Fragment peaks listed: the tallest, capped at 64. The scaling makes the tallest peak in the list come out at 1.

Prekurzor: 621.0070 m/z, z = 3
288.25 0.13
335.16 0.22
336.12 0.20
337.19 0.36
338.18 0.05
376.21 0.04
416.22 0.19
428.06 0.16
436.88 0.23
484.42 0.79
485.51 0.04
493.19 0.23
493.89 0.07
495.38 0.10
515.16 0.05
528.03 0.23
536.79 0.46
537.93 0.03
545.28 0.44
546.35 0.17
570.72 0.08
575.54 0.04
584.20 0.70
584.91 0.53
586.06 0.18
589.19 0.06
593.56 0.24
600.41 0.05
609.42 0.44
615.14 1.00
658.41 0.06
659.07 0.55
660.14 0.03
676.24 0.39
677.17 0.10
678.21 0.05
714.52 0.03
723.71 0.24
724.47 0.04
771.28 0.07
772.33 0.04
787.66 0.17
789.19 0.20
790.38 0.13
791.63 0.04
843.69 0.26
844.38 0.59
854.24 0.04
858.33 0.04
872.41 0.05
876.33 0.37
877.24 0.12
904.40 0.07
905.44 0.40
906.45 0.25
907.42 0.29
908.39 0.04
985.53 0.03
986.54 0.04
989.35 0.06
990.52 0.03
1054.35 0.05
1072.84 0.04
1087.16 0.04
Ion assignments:
y2 288.25
y3 or b2 416.22
b7++ 436.88
b8-H2O++ 484.42
b8++ 493.19
y8++ 495.38
b3 515.16
b9++ 536.79
y4 545.28
y4 isotope 546.35
b10-H2O++ 584.20
b10++ 593.56
precursor-H2O+++ 615.14
b11++ 659.07
y5 676.24
y5 isotope 677.17
y13++ or b12++ 723.71
b13++ or y14++ 787.66
b14++ 844.38
b7 872.41
y7 876.33
y7 isotope 877.24
b8 985.53
y8 989.35
y8 isotope 990.52
Suggested sequence: [TMT6plex]-GEVAGQTLSLMEQLR (99%)
Mods: a TMT 6/10/11-plex tag on the N-terminus; Calculated mass: 1859.9978 Da; Error: +0.7 ppm; Explained intensity: 60%; Bond coverage: 8 of 14; Source protein: Glutamine--tRNA ligase (Qars1, Q8BML9); Location: 211-225; Taxon: Mus musculus; Observed mass: 1859.999 Da

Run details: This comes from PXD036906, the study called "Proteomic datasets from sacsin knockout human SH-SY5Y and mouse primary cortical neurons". organism=Mus musculus. The digestion used trypsin. Precursor fragmentation: CID. Low-resolution MS/MS; allow 0.5 m/z on fragment masses.